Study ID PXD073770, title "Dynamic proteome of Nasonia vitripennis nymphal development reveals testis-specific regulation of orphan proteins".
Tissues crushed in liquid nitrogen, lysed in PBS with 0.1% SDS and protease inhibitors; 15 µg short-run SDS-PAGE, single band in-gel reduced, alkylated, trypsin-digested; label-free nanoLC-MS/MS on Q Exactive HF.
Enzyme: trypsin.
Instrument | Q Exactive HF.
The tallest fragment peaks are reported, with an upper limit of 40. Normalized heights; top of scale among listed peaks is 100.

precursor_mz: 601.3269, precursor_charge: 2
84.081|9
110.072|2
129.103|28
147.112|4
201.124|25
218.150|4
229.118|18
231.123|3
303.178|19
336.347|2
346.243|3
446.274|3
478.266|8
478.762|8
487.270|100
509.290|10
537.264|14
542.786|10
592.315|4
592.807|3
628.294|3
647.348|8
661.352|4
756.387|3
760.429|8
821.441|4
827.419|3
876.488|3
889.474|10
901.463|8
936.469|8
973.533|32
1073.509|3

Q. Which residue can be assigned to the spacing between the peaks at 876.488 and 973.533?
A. For a gap of 97.045, the match is proline (P), with residue mass 97.053.

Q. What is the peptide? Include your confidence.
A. VEPSKEADKAK (99%)

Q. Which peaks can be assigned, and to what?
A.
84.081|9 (immonium K-NH3)
110.072|2 (?)
129.103|28 (y1-H2O)
147.112|4 (y1)
201.124|25 (a2)
218.150|4 (y2)
229.118|18 (b2)
231.123|3 (?)
303.178|19 (?)
336.347|2 (?)
346.243|3 (y3)
446.274|3 (?)
478.266|8 (y9-H2O++)
478.762|8 (?)
487.270|100 (y9++)
509.290|10 (?)
537.264|14 (?)
542.786|10 (y10-H2O++)
592.315|4 (p-H2O++)
592.807|3 (p-NH3++)
628.294|3 (internal PSKEAD)
647.348|8 (?)
661.352|4 (y6)
756.387|3 (?)
760.429|8 (?)
821.441|4 (?)
827.419|3 (?)
876.488|3 (y8)
889.474|10 (?)
901.463|8 (?)
936.469|8 (?)
973.533|32 (y9)
1073.509|3 (?)

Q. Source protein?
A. ZU5 domain-containing protein (A0A7M7IWM3), residues 2172 to 2182; it is shared, with other genes numbering 4.

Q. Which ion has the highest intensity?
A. m/z 487.270 = y9++; the last 9 residues (PSKEADKAK), charge 2+.

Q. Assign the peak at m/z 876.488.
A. The identity of the m/z 876.488 peak is y8: the last 8 residues (SKEADKAK), charge 1+.